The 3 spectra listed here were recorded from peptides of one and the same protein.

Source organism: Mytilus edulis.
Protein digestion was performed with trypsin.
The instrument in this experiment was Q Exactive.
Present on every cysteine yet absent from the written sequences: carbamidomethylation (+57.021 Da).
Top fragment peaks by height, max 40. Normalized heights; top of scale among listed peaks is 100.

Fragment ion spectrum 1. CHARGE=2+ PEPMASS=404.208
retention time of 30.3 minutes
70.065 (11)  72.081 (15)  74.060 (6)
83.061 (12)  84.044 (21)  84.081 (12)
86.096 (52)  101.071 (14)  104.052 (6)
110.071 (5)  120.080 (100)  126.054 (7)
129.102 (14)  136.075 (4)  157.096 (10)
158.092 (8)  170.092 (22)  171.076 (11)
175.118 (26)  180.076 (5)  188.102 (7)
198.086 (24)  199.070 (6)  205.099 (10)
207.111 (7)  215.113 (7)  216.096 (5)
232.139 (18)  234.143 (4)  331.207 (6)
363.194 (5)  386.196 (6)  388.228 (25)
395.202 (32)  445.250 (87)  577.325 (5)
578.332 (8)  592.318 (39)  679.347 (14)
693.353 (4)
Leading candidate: QSFGGVGR
Chance of being right: 0.99
Other possibilities: none found
Peak assignments: 120.080 immonium F, 445.250 y5, 592.318 y6, 395.202 precursor-18^2, 175.118 y1, 388.228 y4, 198.086 b2-18, 84.044 immonium Q-17, 232.139 y2, 72.081 immonium V, 101.071 a1, 679.347 y7, 129.102 internal GV-28, 157.096 internal GV, 158.092 y1-17, 188.102 a2, 215.113 y2-17, 331.207 y3, 199.070 b2-17, 216.096 b2

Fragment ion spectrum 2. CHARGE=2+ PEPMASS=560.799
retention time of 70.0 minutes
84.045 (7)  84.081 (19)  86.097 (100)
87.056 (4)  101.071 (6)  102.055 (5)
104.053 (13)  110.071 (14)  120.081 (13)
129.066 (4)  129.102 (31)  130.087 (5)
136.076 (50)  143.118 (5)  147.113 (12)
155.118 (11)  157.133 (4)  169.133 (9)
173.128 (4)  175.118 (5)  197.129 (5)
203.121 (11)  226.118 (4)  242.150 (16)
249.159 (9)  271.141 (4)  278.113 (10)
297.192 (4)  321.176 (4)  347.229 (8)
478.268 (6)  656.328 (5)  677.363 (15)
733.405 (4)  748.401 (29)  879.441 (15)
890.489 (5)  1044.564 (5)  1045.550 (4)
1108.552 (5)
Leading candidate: AGLMAAQMSLK
Chance of being right: 0.99
Other possibilities: none found
Peak assignments: 86.097 immonium L/I, 129.102 y1-18, 748.401 y7, 84.081 immonium K-17, 242.150 b3, 879.441 y8, 677.363 y6, 104.053 immonium M, 147.113 y1, 347.229 y3, 84.045 immonium Q-17, 101.071 a2, 478.268 y4, 130.087 y1-17, 129.066 b2, 271.141 internal AAQ

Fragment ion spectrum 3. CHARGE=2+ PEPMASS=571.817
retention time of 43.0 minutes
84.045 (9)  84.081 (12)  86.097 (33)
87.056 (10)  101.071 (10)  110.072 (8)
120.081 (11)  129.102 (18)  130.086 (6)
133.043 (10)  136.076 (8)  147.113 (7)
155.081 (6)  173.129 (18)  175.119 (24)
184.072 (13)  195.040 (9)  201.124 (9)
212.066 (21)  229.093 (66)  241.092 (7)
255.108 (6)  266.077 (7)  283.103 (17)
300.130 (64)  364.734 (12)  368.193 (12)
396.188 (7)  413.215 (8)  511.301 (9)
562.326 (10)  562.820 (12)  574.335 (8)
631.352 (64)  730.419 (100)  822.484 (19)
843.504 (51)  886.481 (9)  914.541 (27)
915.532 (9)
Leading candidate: NNAIVGSQIAR
Chance of being right: 0.99
Other possibilities: none found
Peak assignments: 730.419 y7, 229.093 b2, 300.130 b3, 631.352 y6, 843.504 y8, 86.097 immonium L/I, 914.541 y9, 175.119 y1, 212.066 b2-17, 283.103 b3-17, 87.056 a1, 101.071 immonium Q, 84.045 immonium Q-17, 574.335 y5, 413.215 b4, 396.188 b4-17

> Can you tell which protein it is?
K16330 (MEDL_6946, A0A8S3QAM9).

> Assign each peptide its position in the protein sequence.
NNAIVGSQIAR (159-169), QSFGGVGR (231-238), AGLMAAQMSLK (596-606).

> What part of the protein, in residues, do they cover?
Residues covered: 30; residues in the protein: 639; coverage: 5%.